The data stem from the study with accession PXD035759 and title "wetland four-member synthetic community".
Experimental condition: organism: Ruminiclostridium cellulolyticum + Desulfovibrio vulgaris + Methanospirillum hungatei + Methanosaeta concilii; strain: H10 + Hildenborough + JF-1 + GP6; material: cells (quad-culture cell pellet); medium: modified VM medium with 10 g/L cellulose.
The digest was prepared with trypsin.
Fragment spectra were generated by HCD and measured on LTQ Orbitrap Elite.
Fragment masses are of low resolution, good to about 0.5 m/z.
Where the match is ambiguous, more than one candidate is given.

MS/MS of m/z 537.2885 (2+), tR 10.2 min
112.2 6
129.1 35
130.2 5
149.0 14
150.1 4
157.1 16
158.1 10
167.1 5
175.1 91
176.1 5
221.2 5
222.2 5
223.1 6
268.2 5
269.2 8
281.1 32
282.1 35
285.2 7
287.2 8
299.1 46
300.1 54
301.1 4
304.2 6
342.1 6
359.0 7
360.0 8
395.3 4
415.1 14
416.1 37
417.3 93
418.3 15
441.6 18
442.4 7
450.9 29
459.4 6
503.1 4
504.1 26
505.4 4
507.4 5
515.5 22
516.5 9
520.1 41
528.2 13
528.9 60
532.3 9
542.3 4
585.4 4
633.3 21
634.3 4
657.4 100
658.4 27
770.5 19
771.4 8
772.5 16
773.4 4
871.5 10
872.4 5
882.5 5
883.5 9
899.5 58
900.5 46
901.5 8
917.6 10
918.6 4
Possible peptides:
1) GVQRTDIER 0.99
Mods: none; Calculated monoisotopic mass: 1072.5625 Da; Matched intensity: 49%; Bond coverage: 7 of 8; Protein match: Elongation factor Tu (tuf, B8I5N8); Measured neutral mass: 1072.562 Da
Peak assignments: 175.1 = y1; 304.2 = y2; 417.3 = y3; 532.3 = y4; 633.3 = y5; 395.3 = y6++; 917.6 = y7; 459.4 = y7++; 157.1 = b2; 285.2 = b3; 542.3 = b5; 657.4 = b6; 770.5 = b7; 899.5 = b8; 287.2 = y2-NH3; 772.5 = y6-NH3; 268.2 = b3-NH3; 882.5 = b8-NH3; 129.1 = a2; 871.5 = a8; 528.2 = parent-H2O++; 418.3 = y3 iso1; 634.3 = y5 iso1; 658.4 = b6 iso1; 773.4 = y6-NH3 iso1; 918.6 = y7 iso1